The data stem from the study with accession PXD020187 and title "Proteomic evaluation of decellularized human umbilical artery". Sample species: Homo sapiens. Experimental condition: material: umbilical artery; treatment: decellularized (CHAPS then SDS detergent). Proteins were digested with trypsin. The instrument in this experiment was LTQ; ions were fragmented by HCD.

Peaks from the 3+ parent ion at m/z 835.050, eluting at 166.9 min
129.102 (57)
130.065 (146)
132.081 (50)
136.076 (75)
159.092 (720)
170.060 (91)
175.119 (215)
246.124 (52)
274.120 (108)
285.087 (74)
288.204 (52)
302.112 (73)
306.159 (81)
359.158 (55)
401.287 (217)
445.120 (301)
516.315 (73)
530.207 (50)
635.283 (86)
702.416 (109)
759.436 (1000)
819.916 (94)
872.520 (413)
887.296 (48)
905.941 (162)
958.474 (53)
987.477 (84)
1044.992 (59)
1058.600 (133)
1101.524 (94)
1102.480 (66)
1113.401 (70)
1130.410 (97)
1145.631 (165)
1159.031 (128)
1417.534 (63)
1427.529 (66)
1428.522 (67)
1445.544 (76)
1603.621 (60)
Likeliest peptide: WDNNYGDGVSPMSWIGSVDILR + a sodium ion in place of a proton (+21.982 Da) (site open)
Conf.: probable
Close rivals: none
Species: Homo sapiens
Peak identities: imm Y = 136.076, imm W = 159.092, y1 = 175.119, a2 = 274.120, y2 = 288.204, b2 = 302.112, int(GSVD) = 359.158, y3 = 401.287, y4 = 516.315, y6 = 702.416, y7 = 759.436, y8 = 872.520, b7 = 887.296, y17++ = 905.941, y18++ = 987.477, y9 = 1058.600, y20++ = 1101.524, b10 = 1130.410, y10 = 1145.631, y21++ = 1159.031, a13 = 1417.534, b13-H2O = 1427.529, b13-NH3 = 1428.522, b13 = 1445.544